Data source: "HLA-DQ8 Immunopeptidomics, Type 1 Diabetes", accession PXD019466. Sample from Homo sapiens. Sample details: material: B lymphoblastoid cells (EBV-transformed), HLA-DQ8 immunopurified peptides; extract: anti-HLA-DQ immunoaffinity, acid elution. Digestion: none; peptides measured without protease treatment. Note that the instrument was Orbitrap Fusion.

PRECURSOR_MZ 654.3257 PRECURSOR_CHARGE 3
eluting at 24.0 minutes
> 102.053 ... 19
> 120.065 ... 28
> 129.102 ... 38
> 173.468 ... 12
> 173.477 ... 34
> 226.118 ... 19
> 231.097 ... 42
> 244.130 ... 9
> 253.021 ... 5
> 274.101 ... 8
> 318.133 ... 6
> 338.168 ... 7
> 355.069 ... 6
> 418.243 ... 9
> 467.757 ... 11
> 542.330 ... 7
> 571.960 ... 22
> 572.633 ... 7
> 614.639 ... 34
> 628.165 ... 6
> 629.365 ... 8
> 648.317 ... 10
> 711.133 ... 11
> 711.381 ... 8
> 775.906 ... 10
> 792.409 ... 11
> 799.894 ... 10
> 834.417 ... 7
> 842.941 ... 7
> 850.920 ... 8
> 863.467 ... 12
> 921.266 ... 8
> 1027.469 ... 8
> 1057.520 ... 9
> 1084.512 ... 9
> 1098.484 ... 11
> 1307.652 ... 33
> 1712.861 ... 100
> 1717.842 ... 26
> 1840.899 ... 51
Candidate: DKGKLSPHAFKTESGEET (confidence 90%)
Chemical formula: C84H133N23O31
Calculated monoisotopic mass: 1959.9538 Da
Backbone bonds with an ion: 8 of 17
Organism: Homo sapiens
Neutral mass: 1959.955 Da
Order taken from the database: D1-K2, G3-L5, P7-H8, F10-G15
Peaks accounted for: 1712.861 b16, 231.097 y2-H2O, 120.065 y1, 1717.842 y16, 226.118 b2-H2O, 102.053 y1-H2O, 863.467 b8, 792.409 b15++, 467.757 b9++, 1098.484 y10, 648.317 precursor-H2O+++, 244.130 b2, 850.920 y16-NH3++, 629.365 b6, 1027.469 y9, 274.101 int(ESG), 711.381 b13-H2O++, 542.330 b5